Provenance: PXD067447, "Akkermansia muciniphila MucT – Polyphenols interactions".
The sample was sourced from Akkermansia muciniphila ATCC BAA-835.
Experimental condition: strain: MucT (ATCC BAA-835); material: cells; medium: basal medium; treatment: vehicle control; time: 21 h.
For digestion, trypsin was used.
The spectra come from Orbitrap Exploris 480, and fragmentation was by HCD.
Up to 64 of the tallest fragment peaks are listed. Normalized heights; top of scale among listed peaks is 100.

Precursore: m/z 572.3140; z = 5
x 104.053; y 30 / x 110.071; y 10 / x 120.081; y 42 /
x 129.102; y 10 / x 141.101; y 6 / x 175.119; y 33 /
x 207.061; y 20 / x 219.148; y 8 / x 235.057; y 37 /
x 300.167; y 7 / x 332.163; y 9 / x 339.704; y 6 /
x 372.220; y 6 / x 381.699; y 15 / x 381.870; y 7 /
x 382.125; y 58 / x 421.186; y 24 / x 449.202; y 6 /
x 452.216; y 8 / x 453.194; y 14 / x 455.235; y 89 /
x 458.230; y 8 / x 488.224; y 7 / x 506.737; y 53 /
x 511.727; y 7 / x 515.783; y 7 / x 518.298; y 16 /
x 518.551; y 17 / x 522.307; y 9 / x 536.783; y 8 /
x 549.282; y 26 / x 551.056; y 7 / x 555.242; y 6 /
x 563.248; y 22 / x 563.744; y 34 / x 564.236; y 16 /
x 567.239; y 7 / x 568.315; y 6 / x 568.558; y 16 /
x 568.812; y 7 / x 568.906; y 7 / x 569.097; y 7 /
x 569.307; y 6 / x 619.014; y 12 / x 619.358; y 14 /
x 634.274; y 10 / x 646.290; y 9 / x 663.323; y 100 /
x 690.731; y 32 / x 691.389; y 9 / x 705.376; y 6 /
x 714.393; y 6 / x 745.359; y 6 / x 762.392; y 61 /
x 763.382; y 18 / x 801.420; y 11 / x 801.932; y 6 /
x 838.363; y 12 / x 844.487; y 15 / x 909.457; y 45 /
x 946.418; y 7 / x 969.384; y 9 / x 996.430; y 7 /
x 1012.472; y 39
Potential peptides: not identified
Observed mass: 2856.534 Da